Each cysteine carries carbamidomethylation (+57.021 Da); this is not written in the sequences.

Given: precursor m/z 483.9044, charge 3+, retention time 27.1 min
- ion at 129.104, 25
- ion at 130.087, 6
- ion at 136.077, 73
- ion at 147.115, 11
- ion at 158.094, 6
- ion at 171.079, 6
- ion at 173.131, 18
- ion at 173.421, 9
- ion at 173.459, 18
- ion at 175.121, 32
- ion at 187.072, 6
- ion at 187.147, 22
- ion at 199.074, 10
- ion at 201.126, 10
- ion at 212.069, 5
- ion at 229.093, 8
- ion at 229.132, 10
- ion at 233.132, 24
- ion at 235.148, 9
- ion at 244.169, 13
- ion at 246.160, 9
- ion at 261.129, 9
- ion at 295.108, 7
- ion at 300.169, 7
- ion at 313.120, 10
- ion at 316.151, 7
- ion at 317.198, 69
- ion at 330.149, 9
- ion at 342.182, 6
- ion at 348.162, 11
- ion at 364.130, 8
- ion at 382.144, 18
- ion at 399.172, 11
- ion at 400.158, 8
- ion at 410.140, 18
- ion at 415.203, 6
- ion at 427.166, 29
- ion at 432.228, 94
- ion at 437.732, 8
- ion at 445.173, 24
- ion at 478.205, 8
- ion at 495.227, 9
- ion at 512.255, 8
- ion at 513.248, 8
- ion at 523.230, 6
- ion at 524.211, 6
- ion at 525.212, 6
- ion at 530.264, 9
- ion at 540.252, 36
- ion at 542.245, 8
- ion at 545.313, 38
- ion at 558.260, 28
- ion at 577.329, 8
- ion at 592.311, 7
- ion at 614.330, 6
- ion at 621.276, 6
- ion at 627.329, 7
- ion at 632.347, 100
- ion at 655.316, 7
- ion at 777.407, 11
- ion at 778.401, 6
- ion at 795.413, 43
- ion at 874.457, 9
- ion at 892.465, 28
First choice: ESNNLPYSLDAAR
Conf.: 99%
Also possible: n/a
Molecular formula: C61H96N18O23 | Theoretical neutral mass: 1448.6896 Da | Intensity explained: 73% | Backbone bonds with an ion: 9 of 12 | Protein match: Acyl-CoA dehydrogenase, C-terminal domain protein (bcd2, D5RDU9) | Residues: 308-320 | Protein's organism: Fusobacterium nucleatum | Residues the ladder does not order: E1-N4
Ion assignments: 136.077 -> imm(Y), 158.094 -> y1-NH3, 173.131 -> SL-CO internal, 175.121 -> y1, 187.072 -> DA internal, 199.074 -> b2-H2O, 201.126 -> SL internal, 229.132 -> y2-NH3, 233.132 -> PY-CO internal, 246.160 -> y2, 261.129 -> PY internal, 300.169 -> y3-NH3, 313.120 -> b3-H2O, 317.198 -> y3, 330.149 -> PYS-H2O internal, 342.182 -> NNL internal, 348.162 -> PYS internal, 415.203 -> y4-NH3, 427.166 -> b4-H2O, 432.228 -> y4, 437.732 -> y8-H2O^2, 445.173 -> b4, 530.264 -> a5, 540.252 -> b5-H2O, 545.313 -> y5, 558.260 -> b5, 614.330 -> y6-H2O, 632.347 -> y6, 655.316 -> b6, 777.407 -> y7-H2O, 795.413 -> y7, 874.457 -> y8-H2O, 892.465 -> y8

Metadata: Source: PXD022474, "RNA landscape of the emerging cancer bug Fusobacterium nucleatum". The sample was obtained from Fusobacterium nucleatum subsp. nucleatum ATCC 23726. Peptides were generated by digestion with trypsin. Acquisition: HCD on Orbitrap Fusion.